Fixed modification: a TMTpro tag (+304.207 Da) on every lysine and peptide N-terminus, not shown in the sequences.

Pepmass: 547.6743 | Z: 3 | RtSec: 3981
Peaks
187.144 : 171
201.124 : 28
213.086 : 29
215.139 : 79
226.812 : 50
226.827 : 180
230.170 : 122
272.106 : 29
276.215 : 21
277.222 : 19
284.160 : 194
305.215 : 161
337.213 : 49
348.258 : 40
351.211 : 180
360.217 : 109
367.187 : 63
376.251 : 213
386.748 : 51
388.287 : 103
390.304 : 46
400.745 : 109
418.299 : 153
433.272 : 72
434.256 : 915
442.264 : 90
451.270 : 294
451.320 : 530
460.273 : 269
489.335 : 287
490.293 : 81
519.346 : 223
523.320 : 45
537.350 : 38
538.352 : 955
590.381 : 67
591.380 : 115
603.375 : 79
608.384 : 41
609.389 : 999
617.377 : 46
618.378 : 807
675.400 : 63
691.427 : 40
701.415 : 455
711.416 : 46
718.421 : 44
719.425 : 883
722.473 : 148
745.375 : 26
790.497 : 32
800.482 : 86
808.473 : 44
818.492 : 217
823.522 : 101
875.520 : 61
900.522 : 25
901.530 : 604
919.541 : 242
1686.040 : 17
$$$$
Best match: ALETVTIASK, probability 0.99
Molecular formula: C61[13C]14H131N13[15N]4O22; Calculated mass: 1640.0006 Da; Explained intensity: 64%; Bond coverage: 9 of 9; Cleavage: one end was not made by the enzyme
Ion assignments: 187.144 -> int TI-CO, 201.124 -> int TV, 215.139 -> int TI, 305.215 -> intact tag, 348.258 -> a1, 376.251 -> b1, 451.320 -> y1, 489.335 -> b2, 538.352 -> y2, 590.381 -> a3, 591.380 -> y3-H2O, 609.389 -> y3, 618.378 -> b3, 691.427 -> a4, 701.415 -> b4-H2O, 719.425 -> b4, 722.473 -> y4, 790.497 -> a5, 800.482 -> b5-H2O, 818.492 -> b5, 823.522 -> y5, 901.530 -> b6-H2O, 919.541 -> b6

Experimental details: The digesting enzyme was trypsin. Which instrument? Orbitrap Fusion Lumos.